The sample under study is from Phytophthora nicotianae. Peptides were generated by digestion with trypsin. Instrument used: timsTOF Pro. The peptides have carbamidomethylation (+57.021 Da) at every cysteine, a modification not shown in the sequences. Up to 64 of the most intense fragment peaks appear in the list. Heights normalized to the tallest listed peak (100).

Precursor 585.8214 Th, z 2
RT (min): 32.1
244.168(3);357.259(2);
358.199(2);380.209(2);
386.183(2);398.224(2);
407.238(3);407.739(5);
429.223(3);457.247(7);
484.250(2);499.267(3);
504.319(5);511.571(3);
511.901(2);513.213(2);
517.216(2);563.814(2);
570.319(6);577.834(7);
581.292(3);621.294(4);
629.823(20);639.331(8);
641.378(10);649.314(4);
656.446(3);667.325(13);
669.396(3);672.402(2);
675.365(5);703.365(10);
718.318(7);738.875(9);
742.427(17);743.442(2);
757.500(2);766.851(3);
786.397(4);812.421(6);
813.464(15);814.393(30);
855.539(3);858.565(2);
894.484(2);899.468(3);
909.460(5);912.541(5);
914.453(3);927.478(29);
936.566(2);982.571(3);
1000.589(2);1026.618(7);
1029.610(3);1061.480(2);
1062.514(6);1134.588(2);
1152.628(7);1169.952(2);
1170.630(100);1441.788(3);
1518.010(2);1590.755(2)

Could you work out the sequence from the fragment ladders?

The 2+ precursor ion, m/z 585.8214, has neutral mass 1169.628 Da.

y ions, from the C-terminus, starting at water plus a proton (19.018):
y2 244.168: +225.150 = possibly K + P (order not shown)
y4 504.319: +260.151 = possibly F + L/I (order not shown)
y5 641.378: +137.059 = H
y6 742.427: +101.049 = T
y7 813.464: +71.037 = A
y8 912.541: +99.077 = V
Going from the last y ion to the whole peptide (MH+): 258.09 = perhaps E + E

b series | from N-terminus | start H+ (1.007):
b(n) 429.223: +428.216 = a gap that this step does not resolve
b(n) 667.325: +238.102 = possibly H + T (order not shown)
b(n) 814.393: +147.068 = F
b(n) 927.478: +113.085 = L/I
Mass difference, last b ion to MH+ minus H2O: 225.15 = possibly K + P (order not shown)

Combined: [258.09]VATHFL[225.150]. These steps give only the mass of each gap. L = Leu or Ile.

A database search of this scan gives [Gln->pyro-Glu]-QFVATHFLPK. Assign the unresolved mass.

- [Gln->pyro-Glu]-QF: calculated 258.100, observed 258.09
- PK: calculated 225.148, observed 225.150
The peptide's calculated mass is 1169.623 Da.

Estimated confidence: high
Identified fragments: 244.168 [y2 +PK], 504.319 [y4 +FL], 641.378 [y5 +H], 742.427 [y6 +T], 813.464 [y7 +A], 407.238 [y7++], 912.541 [y8 +V], 429.223 [b4], 667.325 [b6 +TH], 814.393 [b7 +F], 927.478 [b8 +L], 398.224 [y7-H2O++], 649.314 [b6-H2O], 909.460 [b8-H2O], 639.331 [a6], 786.397 [a7], 1170.630 [p], 386.183 [int. THF], 499.267 [int. THFL]